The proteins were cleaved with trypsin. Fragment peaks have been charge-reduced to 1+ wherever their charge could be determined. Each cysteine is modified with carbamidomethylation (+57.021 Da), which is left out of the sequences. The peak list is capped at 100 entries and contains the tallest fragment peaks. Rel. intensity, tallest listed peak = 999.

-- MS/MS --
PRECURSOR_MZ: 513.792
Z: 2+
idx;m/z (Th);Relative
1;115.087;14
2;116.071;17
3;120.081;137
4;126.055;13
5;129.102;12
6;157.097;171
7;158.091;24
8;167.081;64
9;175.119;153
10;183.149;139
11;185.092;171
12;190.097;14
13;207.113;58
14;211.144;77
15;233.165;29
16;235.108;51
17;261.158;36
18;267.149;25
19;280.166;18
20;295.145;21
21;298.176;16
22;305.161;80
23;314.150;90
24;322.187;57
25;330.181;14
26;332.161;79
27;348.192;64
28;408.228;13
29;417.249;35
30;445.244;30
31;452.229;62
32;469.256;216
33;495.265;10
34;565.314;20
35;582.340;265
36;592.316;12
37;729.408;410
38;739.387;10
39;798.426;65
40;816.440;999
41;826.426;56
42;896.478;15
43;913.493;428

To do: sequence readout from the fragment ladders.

Charge 2+ and m/z 513.792 put the neutral mass of the precursor at 1025.569 Da.

y series, read from the C-terminus, beginning at water plus a proton (19.018):
y1 175.119: +156.101 = R
y2 322.187: +147.068 = F
y3 469.256: +147.069 = F
y4 582.340: +113.084 = L/I
y5 729.408: +147.068 = F
y6 816.440: +87.032 = S
y7 913.493: +97.053 = P
MH+ - last y ion: 113.08 = L/I

Reading from the N-terminal end, the b series starts at a proton (1.007):
b2 211.144: +210.137 = a gap, perhaps L/I + P
b3 298.176: +87.032 = S
b4 445.244: +147.068 = F

Record: peptide LPSFLFFR, matched; mass 1025.570 Da, calculated. These steps cannot tell L from I.

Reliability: secure
Assigned peaks: imm F = 120.08 | internal PS-CO = 157.10 | y1-NH3 = 158.09 | internal PS-H2O = 167.08 | y1 = 175.12 | a2 = 183.15 | internal PS = 185.09 | internal SF-CO = 207.11 | b2 = 211.14 | internal FL-CO = 233.17 | internal SF = 235.11 | internal FL = 261.16 | internal FF-CO = 267.15 | b3-H2O = 280.17 | internal FF = 295.15 | b3 = 298.18 | y2-NH3 = 305.16 | internal PSF-H2O = 314.15 | y2 = 322.19 | internal SFL-H2O = 330.18 | internal PSF = 332.16 | internal SFL = 348.19 | internal FLF = 408.23 | a4 = 417.25 | b4 = 445.24 | y3-NH3 = 452.23 | y3 = 469.26 | y4-NH3 = 565.31 | y4 = 582.34 | internal PSFLF = 592.32 | y5 = 729.41 | y6-H2O = 798.43 | y6 = 816.44 | y7 = 913.49